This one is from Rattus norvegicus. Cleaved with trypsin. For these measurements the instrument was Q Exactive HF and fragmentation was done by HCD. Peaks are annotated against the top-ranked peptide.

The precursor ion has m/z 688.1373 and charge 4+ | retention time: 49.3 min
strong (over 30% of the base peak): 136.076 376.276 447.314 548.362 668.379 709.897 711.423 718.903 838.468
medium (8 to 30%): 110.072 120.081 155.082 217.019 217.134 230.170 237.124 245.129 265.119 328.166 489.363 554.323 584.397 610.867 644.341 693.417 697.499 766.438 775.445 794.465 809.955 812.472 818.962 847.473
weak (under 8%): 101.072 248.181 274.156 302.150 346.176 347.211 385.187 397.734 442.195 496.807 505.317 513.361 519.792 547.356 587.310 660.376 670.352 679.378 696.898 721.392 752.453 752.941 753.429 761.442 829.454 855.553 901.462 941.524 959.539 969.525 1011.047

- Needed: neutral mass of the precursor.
  Using (m/z − 1.00728) × 4, the mass is 2748.520 Da.

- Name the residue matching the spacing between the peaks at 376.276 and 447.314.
  Gap of 71.038 observed, consistent with residue mass 71.037 for alanine (A).

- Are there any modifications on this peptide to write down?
  Yes (a TMT 6/10/11-plex tag on the N-terminus and a TMT 6/10/11-plex tag on K22).

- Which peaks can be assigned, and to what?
  H immonium	110.07
F immonium	120.08
Y immonium	136.08
internal-GP	155.08
internal-PF-CO	217.13
whole tag	230.17
internal-TY-CO	237.12
internal-PF	245.13
internal-TY	265.12
internal-GPF	302.15
internal-PFT-H2O	328.17
internal-PFT	346.18
y4-H2O++	347.21
y1+	376.28
y5-H2O++	397.73
y2+	447.31
b8++	496.81
b3+	513.36
y7-H2O++	519.79
y3+	548.36
b9++	554.32
b4+	584.40
b10++	610.87
b11++	668.38
y4-H2O+	693.42
b12-H2O++	709.90
y4+	711.42
b12++	718.90
b13-H2O++	766.44
b13++	775.45
y5-H2O+	794.47
b14-H2O++	809.96
y5+	812.47
b14++	818.96
b15-H2O++	838.47
b15++	847.47
b7+	855.55
y6-H2O+	941.52
y6+	959.54
b17++	969.53
b18-H2O++	1011.05

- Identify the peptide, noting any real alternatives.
  [TMT6plex]-ALVAIGTHDLDTLSGPFTYTAK[TMT6plex] (confidence 0.99)